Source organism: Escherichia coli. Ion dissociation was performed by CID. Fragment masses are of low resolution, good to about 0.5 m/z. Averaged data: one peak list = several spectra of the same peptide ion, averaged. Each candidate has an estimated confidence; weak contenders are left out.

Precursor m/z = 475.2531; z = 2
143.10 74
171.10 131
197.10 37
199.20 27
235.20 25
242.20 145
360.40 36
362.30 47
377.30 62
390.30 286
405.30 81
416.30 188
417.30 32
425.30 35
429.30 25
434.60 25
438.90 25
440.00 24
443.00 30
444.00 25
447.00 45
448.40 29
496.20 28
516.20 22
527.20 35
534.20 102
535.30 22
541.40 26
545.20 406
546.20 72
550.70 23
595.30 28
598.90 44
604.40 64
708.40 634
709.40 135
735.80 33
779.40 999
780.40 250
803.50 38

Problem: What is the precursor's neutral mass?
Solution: That works out to 948.492 Da: (m/z − 1.00728) × 2.

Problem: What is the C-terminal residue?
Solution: K, lysine.

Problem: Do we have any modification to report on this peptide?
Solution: No modification to report.

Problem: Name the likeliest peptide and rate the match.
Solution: GLAYEPATK
P(correct): 0.99
Alternative assignments: none

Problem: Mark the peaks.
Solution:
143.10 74 a2
171.10 131 b2
197.10 37 ?
199.20 27 ?
235.20 25 ?
242.20 145 b3
360.40 36 ?
362.30 47 ?
377.30 62 a4
390.30 286 y7++
405.30 81 b4
416.30 188 y4
417.30 32 y4 M+1
425.30 35 ?
429.30 25 ?
434.60 25 ?
438.90 25 ?
440.00 24 ?
443.00 30 ?
444.00 25 ?
447.00 45 ?
448.40 29 ?
496.20 28 ?
516.20 22 b5-H2O
527.20 35 ?
534.20 102 b5
535.30 22 b5 M+1
541.40 26 ?
545.20 406 y5
546.20 72 y5 M+1
550.70 23 ?
595.30 28 ?
598.90 44 ?
604.40 64 ?
708.40 634 y6
709.40 135 y6 M+1
735.80 33 ?
779.40 999 y7
780.40 250 y7 M+1
803.50 38 b8